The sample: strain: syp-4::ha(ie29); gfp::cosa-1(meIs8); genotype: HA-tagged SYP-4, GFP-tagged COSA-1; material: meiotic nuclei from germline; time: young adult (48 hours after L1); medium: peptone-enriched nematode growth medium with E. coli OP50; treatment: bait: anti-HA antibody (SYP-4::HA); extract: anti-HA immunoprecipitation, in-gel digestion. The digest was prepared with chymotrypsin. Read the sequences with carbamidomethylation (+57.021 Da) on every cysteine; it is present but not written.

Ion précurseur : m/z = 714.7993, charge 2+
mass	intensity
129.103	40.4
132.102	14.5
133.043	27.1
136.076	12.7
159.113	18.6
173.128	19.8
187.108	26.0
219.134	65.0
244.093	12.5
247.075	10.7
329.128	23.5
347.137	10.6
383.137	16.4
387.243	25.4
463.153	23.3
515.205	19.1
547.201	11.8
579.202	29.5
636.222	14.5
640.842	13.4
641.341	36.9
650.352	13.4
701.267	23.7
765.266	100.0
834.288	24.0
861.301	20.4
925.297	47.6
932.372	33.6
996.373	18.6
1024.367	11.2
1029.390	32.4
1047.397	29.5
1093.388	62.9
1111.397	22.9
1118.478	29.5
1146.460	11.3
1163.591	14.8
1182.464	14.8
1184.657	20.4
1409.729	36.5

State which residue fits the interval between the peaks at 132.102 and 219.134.
Measured gap 87.032 versus residue mass 87.032: a match to serine (S).

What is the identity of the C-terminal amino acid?
Leucine or isoleucine (L/I)

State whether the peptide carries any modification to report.
Yep: oxidation on M2.

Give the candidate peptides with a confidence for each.
RM(ox)CDGECVSVSL
Confidence: almost certain

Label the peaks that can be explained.
b6 765.266
y2 219.134
b9-H2O 1093.388
b7 925.297
b4 579.202
b9-CH4SO 1047.397
imm. C(cam) 133.043
VS internal 187.108
b6-CH4SO 701.267
CVS-H2O internal 329.128
b7++ 463.153
b9 1111.397
b7-CH4SO 861.301
b4-CH4SO 515.205
VS-CO internal 159.113
a8 996.373
b6++ 383.137
b5 636.222
y1 132.102
b9-H2O++ 547.201
b10-CH4SO 1146.460
b8 1024.367
CVS internal 347.137